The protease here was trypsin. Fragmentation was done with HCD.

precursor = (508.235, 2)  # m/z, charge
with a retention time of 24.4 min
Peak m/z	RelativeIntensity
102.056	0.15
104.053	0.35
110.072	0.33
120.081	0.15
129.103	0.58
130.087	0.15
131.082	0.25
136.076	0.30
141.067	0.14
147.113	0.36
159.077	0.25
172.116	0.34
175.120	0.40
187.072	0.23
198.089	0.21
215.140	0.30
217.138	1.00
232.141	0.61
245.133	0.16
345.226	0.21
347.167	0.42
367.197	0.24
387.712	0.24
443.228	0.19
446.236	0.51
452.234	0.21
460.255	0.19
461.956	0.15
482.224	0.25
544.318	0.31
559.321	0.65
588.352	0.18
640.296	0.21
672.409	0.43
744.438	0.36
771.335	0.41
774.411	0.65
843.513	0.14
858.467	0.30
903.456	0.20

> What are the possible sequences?
#1 MIMSAN[Deamidated]GYK (confident)

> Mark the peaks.
147.113 → y1 +K
367.197 → y3 +GY
482.224 → y4 +N[Deamidated]
640.296 → y6 +SA
771.335 → y7 +M
245.133 → b2 +MI
129.103 → y1-H2O
130.087 → y1-NH3
217.138 → a2
104.053 → imm. M
136.076 → imm. Y

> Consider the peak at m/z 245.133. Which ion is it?
m/z 245.133 is assigned as b2, that is, the first 2 residues (MI), charge 1+.